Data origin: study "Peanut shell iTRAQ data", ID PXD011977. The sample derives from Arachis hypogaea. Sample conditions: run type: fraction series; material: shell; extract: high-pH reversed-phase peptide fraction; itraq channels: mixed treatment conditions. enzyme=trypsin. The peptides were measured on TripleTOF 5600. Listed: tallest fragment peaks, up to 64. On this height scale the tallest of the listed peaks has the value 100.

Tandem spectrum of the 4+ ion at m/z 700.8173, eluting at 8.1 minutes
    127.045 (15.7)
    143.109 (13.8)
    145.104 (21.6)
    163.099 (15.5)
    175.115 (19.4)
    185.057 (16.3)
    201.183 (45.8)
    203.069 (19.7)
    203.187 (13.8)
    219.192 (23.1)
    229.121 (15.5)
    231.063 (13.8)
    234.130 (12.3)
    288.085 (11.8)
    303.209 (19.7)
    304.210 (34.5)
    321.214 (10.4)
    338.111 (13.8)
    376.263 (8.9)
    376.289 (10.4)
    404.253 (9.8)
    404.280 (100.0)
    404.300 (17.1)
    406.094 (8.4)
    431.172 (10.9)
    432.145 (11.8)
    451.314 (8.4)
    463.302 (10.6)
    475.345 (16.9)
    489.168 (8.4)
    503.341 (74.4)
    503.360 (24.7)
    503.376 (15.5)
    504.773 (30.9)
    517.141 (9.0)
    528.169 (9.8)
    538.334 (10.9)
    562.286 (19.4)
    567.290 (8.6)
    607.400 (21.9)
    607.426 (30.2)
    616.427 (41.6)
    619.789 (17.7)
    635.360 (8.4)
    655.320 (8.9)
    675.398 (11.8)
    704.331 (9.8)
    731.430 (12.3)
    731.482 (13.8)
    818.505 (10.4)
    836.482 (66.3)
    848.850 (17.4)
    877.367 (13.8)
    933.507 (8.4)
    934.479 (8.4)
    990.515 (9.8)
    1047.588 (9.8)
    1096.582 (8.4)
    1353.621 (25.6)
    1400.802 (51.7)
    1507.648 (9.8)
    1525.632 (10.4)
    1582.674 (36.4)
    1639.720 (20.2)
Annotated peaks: 175.115 y1, 304.210 y2 2+, 376.289 a1, 404.280 b1, 431.172 LDSD internal, 475.345 a2, 503.341 b2, 504.773 y7 2+, 562.286 y8 2+, 607.426 y2, 616.427 b3, 619.789 y9 2+, 818.505 b5, 836.482 y5, 848.850 y15 2+, 877.367 y16 2+, 933.507 b6, 934.479 y6-NH3, 990.515 y7-H2O, 1353.621 y10, 1507.648 y12-H2O, 1525.632 y12, 1582.674 y13, 1639.720 y14
Peptide call: [iTRAQ8plex]-VVLDSDGGGGGGGDDDDGDGGDK[iTRAQ8plex]R (prob. 99%)
Formula: C97[13C]14H178N34[15N]2O48
Mass error: -21.5 ppm
Intensity explained: 52%
Bond coverage: 17 of 23
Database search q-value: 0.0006
Measured neutral mass: 2799.240 Da